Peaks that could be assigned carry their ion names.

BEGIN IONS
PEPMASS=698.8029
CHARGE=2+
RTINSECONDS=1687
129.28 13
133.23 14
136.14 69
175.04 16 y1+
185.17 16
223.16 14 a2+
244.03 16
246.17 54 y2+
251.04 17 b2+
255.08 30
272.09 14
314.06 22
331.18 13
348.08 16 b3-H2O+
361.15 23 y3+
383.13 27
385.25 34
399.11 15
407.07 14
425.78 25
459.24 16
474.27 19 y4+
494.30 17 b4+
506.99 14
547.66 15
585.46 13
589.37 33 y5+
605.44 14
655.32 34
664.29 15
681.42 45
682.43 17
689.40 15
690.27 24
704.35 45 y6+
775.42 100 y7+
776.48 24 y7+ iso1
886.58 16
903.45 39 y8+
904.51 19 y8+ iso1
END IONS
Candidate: YSDQQADDLDAR
Chance of being right: 0.99
Modified residues: none
Formula: C56H85N17O25
Mass error: +0.7 ppm
Explained intensity: 44%
Bond coverage: 9 of 11

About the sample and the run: The sample was obtained from Methylorubrum extorquens PA1. Recorded for this sample: strain: PA1; material: bacterial cells. Digestion was done with trypsin. Note that the data were acquired on Orbitrap Fusion with HCD fragmentation. Fragment m/z values are accurate only to about 0.5.